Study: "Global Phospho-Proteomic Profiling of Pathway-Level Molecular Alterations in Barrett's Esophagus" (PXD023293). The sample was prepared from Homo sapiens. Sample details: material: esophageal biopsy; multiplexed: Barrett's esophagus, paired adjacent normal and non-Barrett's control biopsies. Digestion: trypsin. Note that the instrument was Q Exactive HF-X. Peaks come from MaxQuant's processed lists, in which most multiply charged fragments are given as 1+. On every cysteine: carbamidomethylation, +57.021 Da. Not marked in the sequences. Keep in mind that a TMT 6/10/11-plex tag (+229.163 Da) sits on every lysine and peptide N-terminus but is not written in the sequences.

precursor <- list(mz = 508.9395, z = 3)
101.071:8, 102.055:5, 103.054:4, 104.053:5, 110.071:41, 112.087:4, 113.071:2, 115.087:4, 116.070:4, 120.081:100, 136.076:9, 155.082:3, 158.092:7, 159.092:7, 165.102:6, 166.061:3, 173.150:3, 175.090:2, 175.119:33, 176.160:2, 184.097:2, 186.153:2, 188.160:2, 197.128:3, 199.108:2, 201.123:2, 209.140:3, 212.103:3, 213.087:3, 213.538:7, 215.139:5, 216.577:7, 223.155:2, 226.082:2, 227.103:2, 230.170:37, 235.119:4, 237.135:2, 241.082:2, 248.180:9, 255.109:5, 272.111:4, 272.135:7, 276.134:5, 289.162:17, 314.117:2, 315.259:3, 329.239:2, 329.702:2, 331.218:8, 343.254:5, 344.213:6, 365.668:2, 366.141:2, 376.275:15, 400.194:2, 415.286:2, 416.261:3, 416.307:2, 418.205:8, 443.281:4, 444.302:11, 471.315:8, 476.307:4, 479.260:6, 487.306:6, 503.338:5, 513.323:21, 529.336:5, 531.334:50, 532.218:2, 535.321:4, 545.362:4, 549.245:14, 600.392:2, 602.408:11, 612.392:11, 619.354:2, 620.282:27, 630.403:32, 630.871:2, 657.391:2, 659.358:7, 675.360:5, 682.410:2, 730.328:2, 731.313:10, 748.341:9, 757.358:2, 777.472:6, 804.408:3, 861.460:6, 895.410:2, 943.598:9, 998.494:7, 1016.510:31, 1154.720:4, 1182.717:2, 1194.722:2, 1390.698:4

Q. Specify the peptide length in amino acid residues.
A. 11 residues long.

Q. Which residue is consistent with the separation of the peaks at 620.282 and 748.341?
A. gap=128.059; residue=glutamine (Q); residue mass=128.059

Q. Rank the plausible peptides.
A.
1. TLSVFQAMENR 99%

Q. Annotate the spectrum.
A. 175.12: y1, 289.16: y2, 418.21: y3, 549.25: y4, 620.28: y5, 748.34: y6, 895.41: y7, 331.22: b1, 444.30: b2, 531.33: b3, 630.40: b4, 777.47: b5, 158.09: y1-NH3, 272.14: y2-NH3, 400.19: y3-H2O, 532.22: y4-NH3, 730.33: y6-H2O, 731.31: y6-NH3, 365.67: y6-H2O^2+, 513.32: b3-H2O, 612.39: b4-H2O, 416.31: a2, 503.34: a3, 602.41: a4, 201.12: int LS, 276.13: int FQ, 101.07: immonium Q, 102.06: immonium E, 104.05: immonium M, 112.09: immonium R-NH3, 120.08: immonium F, 230.17: cleaved tag

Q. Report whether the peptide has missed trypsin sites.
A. No missed sites.